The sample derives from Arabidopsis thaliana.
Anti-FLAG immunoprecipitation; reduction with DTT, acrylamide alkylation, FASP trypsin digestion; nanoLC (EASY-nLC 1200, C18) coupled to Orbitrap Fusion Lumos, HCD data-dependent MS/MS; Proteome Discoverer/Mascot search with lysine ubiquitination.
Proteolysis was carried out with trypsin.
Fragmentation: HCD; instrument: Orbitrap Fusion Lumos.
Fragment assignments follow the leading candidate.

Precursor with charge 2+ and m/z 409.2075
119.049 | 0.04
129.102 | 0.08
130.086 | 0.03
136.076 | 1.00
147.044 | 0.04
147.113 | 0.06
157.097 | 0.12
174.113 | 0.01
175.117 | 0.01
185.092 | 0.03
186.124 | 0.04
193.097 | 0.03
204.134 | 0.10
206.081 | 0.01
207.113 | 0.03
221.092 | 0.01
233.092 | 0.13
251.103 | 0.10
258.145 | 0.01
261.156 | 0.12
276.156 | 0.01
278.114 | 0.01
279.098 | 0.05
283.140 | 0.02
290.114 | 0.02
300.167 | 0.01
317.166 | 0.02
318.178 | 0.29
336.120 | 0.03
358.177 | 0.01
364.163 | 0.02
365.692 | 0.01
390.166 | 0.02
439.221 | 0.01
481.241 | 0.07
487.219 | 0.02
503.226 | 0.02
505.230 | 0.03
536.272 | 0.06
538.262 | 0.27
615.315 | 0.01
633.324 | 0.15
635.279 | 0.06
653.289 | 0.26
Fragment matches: 129.102 is y1-H2O, 130.086 is y1-NH3, 136.076 is imm(Y), 147.113 is y1, 157.097 is a2, 185.092 is b2, 258.145 is y2-H2O, 276.156 is y2, 317.166 is y5++, 358.177 is internal PPY, 365.692 is y6++, 390.166 is internal PYE, 439.221 is y3, 487.219 is internal PPYE, 536.272 is y4, 615.315 is y5-H2O, 633.324 is y5, 653.289 is b6-H2O
Candidates, best first:
- SPPPYEK (99%)
Modified residues: none
Chemical formula: C38H56N8O12
Monoisotopic mass: 816.4018 Da
Backbone bonds with an ion: 6 of 6
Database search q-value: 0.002
Precursor neutral mass: 816.400 Da
Order taken from the database: none
Probable second peptide in the scan: YDGYGGGK [z=2] - 204.134 is y2, 261.156 is y3, 279.098 is b2, 318.178 is y4, 336.120 is b3, 481.241 is y5, 538.262 is y6